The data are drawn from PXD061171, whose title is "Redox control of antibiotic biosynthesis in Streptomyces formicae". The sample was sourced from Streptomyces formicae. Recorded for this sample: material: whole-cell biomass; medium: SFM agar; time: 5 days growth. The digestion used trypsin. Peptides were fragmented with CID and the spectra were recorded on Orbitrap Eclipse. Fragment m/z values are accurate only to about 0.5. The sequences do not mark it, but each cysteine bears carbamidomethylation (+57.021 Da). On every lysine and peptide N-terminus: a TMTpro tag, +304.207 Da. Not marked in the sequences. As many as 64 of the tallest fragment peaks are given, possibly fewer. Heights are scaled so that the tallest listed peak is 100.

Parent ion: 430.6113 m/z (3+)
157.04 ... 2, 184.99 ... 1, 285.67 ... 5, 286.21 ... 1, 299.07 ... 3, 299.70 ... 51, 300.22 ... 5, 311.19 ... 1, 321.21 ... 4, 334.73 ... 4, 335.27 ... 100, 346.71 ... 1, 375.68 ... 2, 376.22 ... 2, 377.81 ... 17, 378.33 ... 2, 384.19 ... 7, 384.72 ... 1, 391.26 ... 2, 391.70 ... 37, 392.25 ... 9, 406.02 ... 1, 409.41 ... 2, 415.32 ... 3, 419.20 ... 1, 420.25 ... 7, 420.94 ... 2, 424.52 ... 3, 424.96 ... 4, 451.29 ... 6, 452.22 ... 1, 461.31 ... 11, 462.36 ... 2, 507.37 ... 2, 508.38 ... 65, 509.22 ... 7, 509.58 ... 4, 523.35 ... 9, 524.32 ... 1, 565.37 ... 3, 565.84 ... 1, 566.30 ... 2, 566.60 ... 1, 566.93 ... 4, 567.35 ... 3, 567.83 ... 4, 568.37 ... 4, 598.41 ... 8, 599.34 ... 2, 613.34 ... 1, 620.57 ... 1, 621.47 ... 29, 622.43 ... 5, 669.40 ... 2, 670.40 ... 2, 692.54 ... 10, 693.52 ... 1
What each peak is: b3 2+ 299.70 | b4 2+ 335.27 | b5 2+ 391.70 | y5 2+ 415.32 | b6 2+ 420.25 | y1 451.29 | y1 M+1 452.22 | b2 461.31 | b2 M+1 462.36 | y2 508.38 | y2 M+1 509.22 | b3 598.41 | b3 M+1 599.34 | y3 621.47 | y3 M+1 622.43 | y4 692.54 | y4 M+1 693.52
Ranked matches: {"GVHAIGK": 0.99}
Modified residues: only the fixed ones
Chemical formula: C46[13C]14H102N12[15N]4O14
Theoretical neutral mass: 1288.8113 Da
Error: +0.6 ppm
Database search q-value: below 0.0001
Precursor neutral mass: 1288.812 Da
Order taken from the database: G1-V2